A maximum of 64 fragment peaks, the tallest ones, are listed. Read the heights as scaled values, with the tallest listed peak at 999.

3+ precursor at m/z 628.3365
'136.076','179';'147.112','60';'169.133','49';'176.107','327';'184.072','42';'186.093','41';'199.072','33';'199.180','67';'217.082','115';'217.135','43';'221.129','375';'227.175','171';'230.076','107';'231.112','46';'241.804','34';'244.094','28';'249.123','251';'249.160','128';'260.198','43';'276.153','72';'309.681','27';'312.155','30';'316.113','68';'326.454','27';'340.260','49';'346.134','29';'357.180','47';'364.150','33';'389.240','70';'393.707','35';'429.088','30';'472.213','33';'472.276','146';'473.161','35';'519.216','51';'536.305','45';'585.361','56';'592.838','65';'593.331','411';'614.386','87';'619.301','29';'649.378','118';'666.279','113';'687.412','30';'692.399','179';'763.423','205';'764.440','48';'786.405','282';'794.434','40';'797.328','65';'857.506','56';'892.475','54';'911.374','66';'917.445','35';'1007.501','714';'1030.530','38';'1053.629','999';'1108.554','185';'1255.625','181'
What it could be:
1. NDNEILMPVDKPSGIIK	0.99
PTMs: none; Elemental formula: C82H139N21O27S; Error: +0.4 ppm; Cleavages seen: 9 of 16; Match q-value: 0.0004; From protein: Uricase (NEMVEDRAFT_v1g175574, A7SYI1); Residues: 270-286; Protein's organism: Nematostella vectensis; Order taken from the database: N1-D2, N3-E4, P8-V9, D10-K11, P12-I15
Assignments: y1 (147.112), y2 (260.198), y6 (614.386), y8 (857.506), y10 (1053.629), y11^2 (592.838), y12^2 (649.378), b2 (230.076), b4 (473.161), int. PVD (312.155)

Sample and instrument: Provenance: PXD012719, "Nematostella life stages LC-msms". The sample material stems from Nematostella vectensis. The peptides come from proteins digested with trypsin. Which instrument? Q Exactive. Fragment peaks have been charge-reduced to 1+ wherever their charge could be determined.